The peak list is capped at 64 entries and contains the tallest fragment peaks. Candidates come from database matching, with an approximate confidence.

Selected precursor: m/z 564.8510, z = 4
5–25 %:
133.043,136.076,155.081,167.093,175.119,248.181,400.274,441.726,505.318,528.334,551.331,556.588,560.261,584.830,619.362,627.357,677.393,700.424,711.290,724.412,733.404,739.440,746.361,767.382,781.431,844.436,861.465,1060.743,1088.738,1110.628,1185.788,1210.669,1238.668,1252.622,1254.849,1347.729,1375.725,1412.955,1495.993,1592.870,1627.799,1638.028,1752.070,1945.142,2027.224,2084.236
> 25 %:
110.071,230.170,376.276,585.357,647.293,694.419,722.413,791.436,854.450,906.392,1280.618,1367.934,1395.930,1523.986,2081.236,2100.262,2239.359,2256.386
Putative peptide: (+229.16)-K(+229.16)SGK(+229.16)PPLQNNEK(+229.16) (prob. 99%)
Monoisotopic mass: 2255.3773 Da | Intensity explained: 30% | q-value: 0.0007 | Protein match: ATP-binding cassette sub-family D member 3 (ABCD3, P28288) | Measured neutral mass: 2255.375 Da | Residues whose order the peaks leave open: K1-K4, P6-L7
Peak annotations:
- 230.170: cleaved tag
- 376.276: y1
- 505.318: y2
- 584.830: y8++
- 619.362: y3
- 733.404: y4
- 844.436: y5-NH3
- 861.465: y5
- 1060.743: a4
- 1088.738: b4
- 1185.788: b5
- 1367.934: a7
- 1395.930: b7
- 1495.993: a8
- 1523.986: b8
- 1638.028: b9
- 1752.070: b10
- 2256.386: precursor

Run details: The analysed material came from Homo sapiens. The sample: material: esophageal biopsy; multiplexed: Barrett's esophagus, paired adjacent normal and non-Barrett's control biopsies. Protein digestion was performed with trypsin. Tandem mass spectra were obtained on Q Exactive HF-X. The peak lists were processed by MaxQuant, which moves fragments of known charge to their 1+ m/z.